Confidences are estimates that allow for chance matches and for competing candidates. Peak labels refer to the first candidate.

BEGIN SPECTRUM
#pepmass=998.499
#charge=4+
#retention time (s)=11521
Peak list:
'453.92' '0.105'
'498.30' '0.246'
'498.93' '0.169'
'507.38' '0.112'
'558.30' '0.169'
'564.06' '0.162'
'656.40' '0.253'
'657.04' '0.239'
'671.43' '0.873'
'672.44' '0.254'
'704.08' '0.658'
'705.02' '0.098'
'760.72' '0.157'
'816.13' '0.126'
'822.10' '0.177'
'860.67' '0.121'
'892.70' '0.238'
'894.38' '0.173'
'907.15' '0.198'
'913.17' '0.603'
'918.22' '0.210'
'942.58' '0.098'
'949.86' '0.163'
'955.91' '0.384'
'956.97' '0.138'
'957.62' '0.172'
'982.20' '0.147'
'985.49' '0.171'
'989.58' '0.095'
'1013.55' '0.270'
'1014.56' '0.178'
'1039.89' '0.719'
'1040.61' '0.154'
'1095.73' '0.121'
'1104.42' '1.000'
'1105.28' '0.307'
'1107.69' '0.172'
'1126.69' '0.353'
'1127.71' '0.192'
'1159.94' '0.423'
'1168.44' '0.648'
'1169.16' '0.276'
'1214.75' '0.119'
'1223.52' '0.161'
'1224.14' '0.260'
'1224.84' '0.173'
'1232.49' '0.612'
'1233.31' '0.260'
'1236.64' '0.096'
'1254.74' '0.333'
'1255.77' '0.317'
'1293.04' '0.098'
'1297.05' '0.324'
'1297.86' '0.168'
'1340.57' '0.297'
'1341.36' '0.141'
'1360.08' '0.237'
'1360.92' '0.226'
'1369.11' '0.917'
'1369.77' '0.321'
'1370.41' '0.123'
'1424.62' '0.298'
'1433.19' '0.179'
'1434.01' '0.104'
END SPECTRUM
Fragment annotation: y4-NH3 (498.30), b3 (558.30), b4 (671.43), b4 isotope (672.44), y12(2+) (704.08), y13(2+) (760.72), y15(2+) (860.67), y7 or y23(3+) (894.38), y24(3+) (913.17), y16(2+) (918.22), b7 (942.58), y25(3+) (955.91), b8 (1013.55), y18(2+) (1039.89), y19(2+) (1104.42), y30(3+) (1107.69), b9 (1126.69), b9 isotope (1127.71), y20(2+) (1168.44), y21(2+) (1232.49), b21(2+) or b10-H2O (1236.64), b10 (1254.74), b10 isotope (1255.77), b22(2+) (1293.04), y22(2+) (1297.05), y23(2+) (1340.57), y24(2+) (1369.11), y25(2+) (1433.19)
Peptide: (+229.16)-AEQLPSSALQGSEQQEDQ(+0.98)DEALPSSIQELHQLVR (0.65); or (+229.16)-AEQLPSSALQGSEQQEDQDEALPSSIQ(+0.98)ELHQLVR (0.10); or (+229.16)-AEQLPSSALQGSEQQ(+0.98)EDQDEALPSSIQELHQLVR (0.05); or none of these (0.20)
The peaks do not settle the modification site.
From protein: Rab GTPase-binding effector protein 2 (Rabep2, Q62835)
Position in protein: 374-407
Measured neutral mass: 3989.967 Da

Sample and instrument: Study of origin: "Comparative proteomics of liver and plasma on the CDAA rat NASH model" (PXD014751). organism=Rattus norvegicus. Rats were fed a choline-deficient L-amino acid-defined (CDAA) diet with cholesterol to induce NASH or a choline-supplemented (CSAA) control diet, and liver and plasma were profiled by TMT proteomics at 12 weeks to find fibrosis-predictive plasma biomarkers. Healthy and diseased animals were distributed equally across TMT plexes, and the results were integrated with liver RNA-Seq and histology. Sample details: strain: Han Wistar (RjHan:WI); time: 12 weeks on diet; diet: CDAA and CSAA animals mixed in one TMT plex. For digestion, trypsin was used. Acquisition: CID on Orbitrap Fusion Lumos. The fragment scans are low resolution (about ±0.5 m/z).